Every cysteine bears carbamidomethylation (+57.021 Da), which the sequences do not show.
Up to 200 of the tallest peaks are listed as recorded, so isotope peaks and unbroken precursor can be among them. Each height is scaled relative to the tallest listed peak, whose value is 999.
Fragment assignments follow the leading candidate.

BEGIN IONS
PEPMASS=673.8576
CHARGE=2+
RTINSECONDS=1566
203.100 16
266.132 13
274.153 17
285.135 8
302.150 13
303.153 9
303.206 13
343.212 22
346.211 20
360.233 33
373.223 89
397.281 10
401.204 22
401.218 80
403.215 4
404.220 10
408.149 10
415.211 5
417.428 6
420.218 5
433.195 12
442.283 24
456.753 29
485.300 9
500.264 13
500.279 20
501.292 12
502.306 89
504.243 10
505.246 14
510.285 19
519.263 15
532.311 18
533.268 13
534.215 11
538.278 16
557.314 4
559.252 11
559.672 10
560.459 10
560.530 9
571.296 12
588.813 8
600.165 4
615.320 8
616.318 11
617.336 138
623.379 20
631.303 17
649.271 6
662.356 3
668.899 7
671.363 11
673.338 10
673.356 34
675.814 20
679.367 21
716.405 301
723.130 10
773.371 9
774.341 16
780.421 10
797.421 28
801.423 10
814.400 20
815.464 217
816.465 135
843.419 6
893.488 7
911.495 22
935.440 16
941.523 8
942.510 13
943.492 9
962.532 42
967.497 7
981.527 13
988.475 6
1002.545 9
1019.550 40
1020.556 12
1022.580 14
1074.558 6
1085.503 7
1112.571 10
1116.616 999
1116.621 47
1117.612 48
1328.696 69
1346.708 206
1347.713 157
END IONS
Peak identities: 360.23 (y3), 502.31 (y5), 617.34 (y6), 716.41 (y7), 815.46 (y8), 962.53 (y9), 1019.55 (y10), 510.29 (y10²⁺), 1116.62 (y11), 631.30 (b6), 343.21 (y3-NH3), 1002.55 (y10-NH3), 203.10 (a2), 302.15 (internal-PGF), 346.21 (internal-FVV), 401.22 (internal-PGFV), 816.47 (y8+i), 1020.56 (y10+i), 1117.61 (y11+i)
Best hit: TEPGFVVDAAGKR [very high, 99%]
Molecular formula: C59H95N17O19; Calculated monoisotopic mass: 1345.6990 Da; Cleavages seen: 8 of 12; Protein match: Membrane-bound aldehyde dehydrogenase, large subunit (CCNA_02352, A0A0H3CA84); Taxon: Caulobacter vibrioides; Precursor neutral mass: 1345.701 Da

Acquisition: The analysed material came from Caulobacter vibrioides NA1000. Experimental condition: strain: NA1000; material: whole cells. The protease here was trypsin. MS instrument: timsTOF Pro.